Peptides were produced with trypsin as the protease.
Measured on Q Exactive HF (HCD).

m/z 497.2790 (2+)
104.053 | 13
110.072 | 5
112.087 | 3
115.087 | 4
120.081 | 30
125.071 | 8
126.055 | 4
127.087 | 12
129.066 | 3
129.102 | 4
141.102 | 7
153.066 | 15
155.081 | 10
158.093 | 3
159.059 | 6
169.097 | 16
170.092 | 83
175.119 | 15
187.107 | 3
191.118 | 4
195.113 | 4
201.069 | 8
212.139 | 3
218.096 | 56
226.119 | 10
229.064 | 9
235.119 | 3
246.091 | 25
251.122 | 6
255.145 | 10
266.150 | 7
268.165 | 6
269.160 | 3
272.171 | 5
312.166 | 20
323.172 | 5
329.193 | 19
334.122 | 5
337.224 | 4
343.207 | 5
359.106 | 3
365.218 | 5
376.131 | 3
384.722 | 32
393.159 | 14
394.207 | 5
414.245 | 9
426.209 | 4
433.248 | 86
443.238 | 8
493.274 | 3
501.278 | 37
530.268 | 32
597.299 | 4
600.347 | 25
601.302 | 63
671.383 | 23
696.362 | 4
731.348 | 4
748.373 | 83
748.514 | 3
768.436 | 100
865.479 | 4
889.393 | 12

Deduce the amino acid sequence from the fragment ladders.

The neutral mass calculated from the precursor m/z 497.2790 and charge 2+ is 992.543 Da.

y fragments, read from the C-terminus, starting with one water and one proton (19.018):
y1 175.119: +156.101 = R
y2 272.171: +97.052 = P
y3 343.207: +71.036 = A
y4 414.245: +71.038 = A
y5 501.278: +87.033 = S
y6 600.347: +99.069 = V
y7 671.383: +71.036 = A
y8 768.436: +97.053 = P
Whole peptide (MH+) minus the last y ion: 225.11 = perhaps P + Q (order unknown)

b ions: N-terminus first, starting mass one proton (1.007):
b 129.066: +128.059 = perhaps Q, or A + G (order unknown)
b 226.119: +97.053 = P
b 323.172: +97.053 = P
b 394.207: +71.035 = A
b 493.274: +99.067 = V

From these steps alone: <gap 128.059>PPAVSAAPR.

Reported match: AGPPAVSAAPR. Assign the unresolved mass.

128.059 = AG (calculated 128.059)
The peptide's calculated mass is 992.540 Da.

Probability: 99%
Marked peaks: {"768.44": "y8", "433.25": "y9^2+", "501.28": "y5", "384.72": "y8^2+", "600.35": "y6", "671.38": "y7", "175.12": "y1", "226.12": "b3", "255.15": "y2-17", "414.25": "y4", "266.15": "internal-PPA", "268.17": "internal-PAV", "365.22": "internal-PPAV", "343.21": "y3", "272.17": "y2", "394.21": "b5", "323.17": "b4", "129.07": "b2", "158.09": "y1-17", "112.09": "immonium R-17", "493.27": "b6"}
Probable co-eluting peptide: NMFASNPGR (2+, m/z 497.23): b2 246.09, y3 329.19, b3 393.16, y4 443.24, y5 530.27, y6 601.30, y7 748.37